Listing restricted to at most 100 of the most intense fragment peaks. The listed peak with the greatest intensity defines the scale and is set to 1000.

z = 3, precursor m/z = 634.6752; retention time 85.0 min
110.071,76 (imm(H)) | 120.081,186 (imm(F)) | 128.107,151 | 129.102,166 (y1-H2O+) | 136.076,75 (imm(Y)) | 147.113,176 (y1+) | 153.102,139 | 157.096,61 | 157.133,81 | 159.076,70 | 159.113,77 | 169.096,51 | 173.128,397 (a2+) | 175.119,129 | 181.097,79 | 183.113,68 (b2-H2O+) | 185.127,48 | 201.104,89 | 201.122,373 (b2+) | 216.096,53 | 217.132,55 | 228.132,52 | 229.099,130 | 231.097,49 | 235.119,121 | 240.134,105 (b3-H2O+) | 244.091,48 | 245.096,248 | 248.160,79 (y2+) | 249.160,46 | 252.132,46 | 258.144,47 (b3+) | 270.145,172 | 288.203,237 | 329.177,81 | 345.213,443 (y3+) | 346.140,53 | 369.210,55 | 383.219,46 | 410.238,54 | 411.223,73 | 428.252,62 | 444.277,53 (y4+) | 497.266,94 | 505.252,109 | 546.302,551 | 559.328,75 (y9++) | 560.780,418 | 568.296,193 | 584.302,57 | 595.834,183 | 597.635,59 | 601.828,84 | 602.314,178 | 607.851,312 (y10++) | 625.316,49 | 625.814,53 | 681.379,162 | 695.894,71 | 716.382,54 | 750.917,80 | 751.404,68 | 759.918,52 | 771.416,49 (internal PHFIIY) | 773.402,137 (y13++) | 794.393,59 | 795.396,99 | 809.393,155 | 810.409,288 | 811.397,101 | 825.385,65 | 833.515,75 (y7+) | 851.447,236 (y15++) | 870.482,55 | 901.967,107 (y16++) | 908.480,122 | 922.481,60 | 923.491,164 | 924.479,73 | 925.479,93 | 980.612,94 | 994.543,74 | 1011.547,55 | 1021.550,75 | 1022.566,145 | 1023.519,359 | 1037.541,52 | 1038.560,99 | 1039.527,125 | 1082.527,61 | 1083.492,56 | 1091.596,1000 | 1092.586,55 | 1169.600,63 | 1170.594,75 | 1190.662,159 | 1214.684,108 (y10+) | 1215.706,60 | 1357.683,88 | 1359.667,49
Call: VTGVDTDPHFIIYVPTK
Confidence: confident, 99%
Chemical formula: C89H136N20O26
Explained intensity: 27%
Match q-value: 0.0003
Protein's organism: Rattus norvegicus

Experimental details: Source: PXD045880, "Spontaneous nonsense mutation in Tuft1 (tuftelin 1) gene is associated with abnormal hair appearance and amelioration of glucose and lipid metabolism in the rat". The analysed material came from Rattus norvegicus. Sample details: strain: BXH6 recombinant inbred; material: liver; genotype: Tuft1 nonsense mutant. Proteolytic enzyme: trypsin. The mass spectrometer used was Orbitrap Exploris 480, with HCD as the fragmentation method.